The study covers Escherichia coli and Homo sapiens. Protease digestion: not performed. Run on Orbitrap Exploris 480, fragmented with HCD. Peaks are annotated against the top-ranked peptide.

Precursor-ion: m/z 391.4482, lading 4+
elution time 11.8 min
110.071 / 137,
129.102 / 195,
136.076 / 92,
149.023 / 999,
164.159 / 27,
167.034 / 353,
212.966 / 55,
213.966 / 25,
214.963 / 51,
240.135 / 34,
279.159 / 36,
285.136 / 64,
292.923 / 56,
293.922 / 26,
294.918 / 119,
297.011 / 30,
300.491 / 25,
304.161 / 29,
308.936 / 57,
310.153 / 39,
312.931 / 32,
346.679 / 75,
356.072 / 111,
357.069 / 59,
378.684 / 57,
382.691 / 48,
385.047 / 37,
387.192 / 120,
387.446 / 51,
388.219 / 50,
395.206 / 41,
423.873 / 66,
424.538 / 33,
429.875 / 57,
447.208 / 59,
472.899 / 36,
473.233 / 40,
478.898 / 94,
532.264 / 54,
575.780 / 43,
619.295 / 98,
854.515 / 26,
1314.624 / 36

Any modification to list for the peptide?
No.

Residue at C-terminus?
Tyrosine (Y)

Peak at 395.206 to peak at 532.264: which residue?
The two peaks differ by 137.058; this matches histidine (H), residue mass 137.059.

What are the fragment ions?
395.21 → y3 +RGY
532.26 → y4 +H
619.30 → y5 +S
310.15 → y5²⁺
378.68 → y6²⁺ +H
447.21 → y7²⁺ +H
575.78 → y9²⁺ +EK
429.88 → y10³⁺ +H
478.90 → y11³⁺ +F
387.19 → parent-NH3⁴⁺
110.07 → imm. H
136.08 → imm. Y
387.45 → parent-NH3⁴⁺ iso1

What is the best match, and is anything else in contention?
{"KFHEKHHSHRGY": 0.99}

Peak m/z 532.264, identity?
The ion at m/z 532.264 is y4, corresponding to the last 4 residues (HRGY), charge 1+.

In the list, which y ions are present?
y3, y4, y5, y6, y7, y9, y10 and y11.